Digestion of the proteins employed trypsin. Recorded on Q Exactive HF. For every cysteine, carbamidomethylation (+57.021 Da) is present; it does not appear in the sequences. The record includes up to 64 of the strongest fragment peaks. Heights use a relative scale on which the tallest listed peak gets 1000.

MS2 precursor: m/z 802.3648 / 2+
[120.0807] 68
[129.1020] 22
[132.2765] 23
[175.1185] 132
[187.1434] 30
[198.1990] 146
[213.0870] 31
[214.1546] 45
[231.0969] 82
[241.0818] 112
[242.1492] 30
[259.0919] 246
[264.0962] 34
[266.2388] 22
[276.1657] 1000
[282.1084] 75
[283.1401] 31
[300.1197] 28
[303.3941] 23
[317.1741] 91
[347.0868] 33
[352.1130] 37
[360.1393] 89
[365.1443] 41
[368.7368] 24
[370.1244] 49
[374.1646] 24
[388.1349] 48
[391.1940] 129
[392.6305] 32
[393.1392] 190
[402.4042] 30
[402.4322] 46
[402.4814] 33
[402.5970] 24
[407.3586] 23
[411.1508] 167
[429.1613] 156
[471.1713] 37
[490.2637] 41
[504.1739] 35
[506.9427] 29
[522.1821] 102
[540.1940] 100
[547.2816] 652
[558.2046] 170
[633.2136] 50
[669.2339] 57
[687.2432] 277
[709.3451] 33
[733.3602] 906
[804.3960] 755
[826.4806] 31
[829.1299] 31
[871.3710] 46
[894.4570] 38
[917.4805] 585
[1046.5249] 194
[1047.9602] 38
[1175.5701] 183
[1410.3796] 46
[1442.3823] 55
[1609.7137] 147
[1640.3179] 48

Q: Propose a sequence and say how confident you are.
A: (pyro)-QSTEEELAWGVDTR - 0.99

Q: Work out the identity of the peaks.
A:
mz,ion
175.1185,y1
213.0870,TE-H2O internal
231.0969,TE internal
241.0818,EE-H2O internal
259.0919,EE internal
276.1657,y2
282.1084,b3-H2O
300.1197,b3
360.1393,TEE internal
370.1244,EEE-H2O internal
374.1646,y3-NH3
388.1349,EEE internal
391.1940,y3
411.1508,b4-H2O
429.1613,b4
490.2637,y4
540.1940,b5-H2O
547.2816,y5
558.2046,b5
669.2339,b6-H2O
687.2432,b6
733.3602,y6
804.3960,y7
871.3710,b8
917.4805,y8
1046.5249,y9
1175.5701,y10

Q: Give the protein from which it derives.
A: C2 NT-type domain-containing protein (G4VLA4), residues 151 to 164.

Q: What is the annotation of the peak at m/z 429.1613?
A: It is b4 at m/z 429.1613: the first 4 residues (QSTE), charge 1+.

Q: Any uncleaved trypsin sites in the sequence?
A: Count: 0.

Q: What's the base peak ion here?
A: The ion at m/z 276.1657 is y2, corresponding to the last 2 residues (TR), charge 1+.